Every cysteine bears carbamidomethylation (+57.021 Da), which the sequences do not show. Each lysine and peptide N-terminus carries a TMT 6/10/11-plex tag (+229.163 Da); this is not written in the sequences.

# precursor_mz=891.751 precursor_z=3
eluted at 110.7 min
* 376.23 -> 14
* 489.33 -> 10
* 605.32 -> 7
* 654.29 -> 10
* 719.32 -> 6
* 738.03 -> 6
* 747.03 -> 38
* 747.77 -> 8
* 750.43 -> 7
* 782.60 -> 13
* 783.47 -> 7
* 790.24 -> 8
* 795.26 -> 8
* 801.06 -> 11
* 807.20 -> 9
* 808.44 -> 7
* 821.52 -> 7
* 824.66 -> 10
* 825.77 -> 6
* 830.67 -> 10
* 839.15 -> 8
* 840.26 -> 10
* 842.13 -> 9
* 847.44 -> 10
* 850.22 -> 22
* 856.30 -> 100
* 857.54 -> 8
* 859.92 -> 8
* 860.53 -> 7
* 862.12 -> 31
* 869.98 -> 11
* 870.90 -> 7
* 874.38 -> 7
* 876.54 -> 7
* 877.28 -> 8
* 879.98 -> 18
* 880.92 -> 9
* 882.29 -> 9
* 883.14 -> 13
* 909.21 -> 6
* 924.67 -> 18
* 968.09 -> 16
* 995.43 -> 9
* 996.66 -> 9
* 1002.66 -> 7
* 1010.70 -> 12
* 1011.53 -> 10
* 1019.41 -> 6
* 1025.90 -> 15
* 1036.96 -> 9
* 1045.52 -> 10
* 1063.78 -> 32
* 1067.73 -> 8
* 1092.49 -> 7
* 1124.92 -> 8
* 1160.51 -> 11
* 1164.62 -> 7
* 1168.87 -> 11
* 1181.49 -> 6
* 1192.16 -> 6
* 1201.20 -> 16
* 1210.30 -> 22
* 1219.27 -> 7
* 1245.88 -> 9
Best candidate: VYINYYDM[+15.9949]NAANVGWNN[+0.9840]STFA [unlikely, 30%] / VYINYYDM[+15.9949]NAANVGWN[+0.9840]NSTFA [unlikely, 25%] / VYINYYDM[+15.9949]NAAN[+0.9840]VGWNNSTFA [unlikely, 20%] / VYINYYDM[+15.9949]N[+0.9840]AANVGWNNSTFA [unlikely, 5%] / another sequence or form [unlikely, 20%]
Taxon: Homo sapiens
Measured neutral mass: 2672.231 Da
Peak identities (first sequence):
| m/z | ion |
|---|---|
| 605.32 | b3 |
| 654.29 | y6 |
| 719.32 | b4 |
| 738.03 | b10-H2O++ |
| 747.03 | b10++ |
| 782.60 | b11++ |
| 830.67 | b12-H2O++ |
| 840.26 | y7 |
| 879.98 | b13-H2O++ |
| 996.66 | y9 |
| 1010.70 | b15++ |
| 1045.52 | b6 |
| 1067.73 | b16++ |
| 1092.49 | y10-H2O |
| 1124.92 | b17++ |
| 1160.51 | b7 |
| 1168.87 | b18++ |
| 1181.49 | y11 |
| 1210.30 | b19-H2O++ |
| 1219.27 | b19++ |

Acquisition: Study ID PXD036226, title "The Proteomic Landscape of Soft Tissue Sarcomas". Species of origin: Homo sapiens. Recorded for this sample: material: formalin-fixed paraffin-embedded tumour tissue; clinical group: soft tissue sarcoma; mixed: 10 sarcoma patient samples plus pooled reference; fraction: high-pH fraction 05. Protein digestion was performed with trypsin. The measurements used Orbitrap Fusion Lumos as the mass spectrometer and CID for fragmentation. Fragments were measured at unit resolution, so match them within 0.5 m/z.